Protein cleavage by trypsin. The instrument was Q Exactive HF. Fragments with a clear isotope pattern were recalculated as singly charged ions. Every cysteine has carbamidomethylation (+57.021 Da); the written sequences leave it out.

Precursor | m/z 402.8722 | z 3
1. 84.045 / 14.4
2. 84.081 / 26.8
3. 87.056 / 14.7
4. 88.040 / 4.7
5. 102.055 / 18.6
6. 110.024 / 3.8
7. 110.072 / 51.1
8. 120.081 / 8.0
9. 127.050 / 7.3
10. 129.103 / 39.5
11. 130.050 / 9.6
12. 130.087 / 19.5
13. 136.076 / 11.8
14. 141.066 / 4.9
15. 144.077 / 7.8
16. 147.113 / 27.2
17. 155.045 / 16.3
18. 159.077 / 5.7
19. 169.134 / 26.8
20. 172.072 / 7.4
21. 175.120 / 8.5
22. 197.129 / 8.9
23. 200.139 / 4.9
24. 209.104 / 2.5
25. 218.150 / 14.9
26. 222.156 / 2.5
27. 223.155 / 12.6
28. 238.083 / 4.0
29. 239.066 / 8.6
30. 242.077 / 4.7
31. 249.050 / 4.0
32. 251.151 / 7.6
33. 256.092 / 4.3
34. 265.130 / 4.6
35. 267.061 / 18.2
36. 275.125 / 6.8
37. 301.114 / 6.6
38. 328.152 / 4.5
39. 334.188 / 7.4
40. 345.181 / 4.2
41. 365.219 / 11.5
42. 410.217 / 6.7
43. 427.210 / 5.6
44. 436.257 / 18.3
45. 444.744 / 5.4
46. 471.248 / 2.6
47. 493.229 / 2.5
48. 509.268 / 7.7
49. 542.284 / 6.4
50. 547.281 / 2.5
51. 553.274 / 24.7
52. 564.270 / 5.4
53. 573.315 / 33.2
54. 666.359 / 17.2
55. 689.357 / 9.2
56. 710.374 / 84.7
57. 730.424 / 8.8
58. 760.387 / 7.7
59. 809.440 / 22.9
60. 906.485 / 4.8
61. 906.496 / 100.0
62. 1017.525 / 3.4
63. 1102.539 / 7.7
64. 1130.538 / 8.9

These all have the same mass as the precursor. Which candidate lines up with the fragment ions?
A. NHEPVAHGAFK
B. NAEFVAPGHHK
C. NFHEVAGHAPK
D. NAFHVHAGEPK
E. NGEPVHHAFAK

NGEPVHHAFAK, candidate E. Matched b and y ion counts: 2 for A, 1 for B, 1 for C, 1 for D and 10 for E.

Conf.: 99%
What each peak is:
y1 147.113
y2 218.150
y3 365.219
y4 436.257
y5 573.315
y6 710.374
y7 809.440
y8 906.496
b2 172.072
b3 301.114
y1-H2O 129.103
y1-NH3 130.087
y2-H2O 200.139
y9-H2O 1017.525
y9-H2O++ 509.268
b2-NH3 155.045
a1 87.056
a2 144.077
int PV-CO 169.134
int PV 197.129
int HA 209.104
int HH 275.125
int PVH 334.188
int HAFA 427.210
int PVHH 471.248
int HHAF 493.229
int PVHHA 542.284
int PVHHAF 689.357
imm. E-H2O 84.045
imm. K-NH3 84.081
imm. E 102.055
imm. H 110.072
imm. F 120.081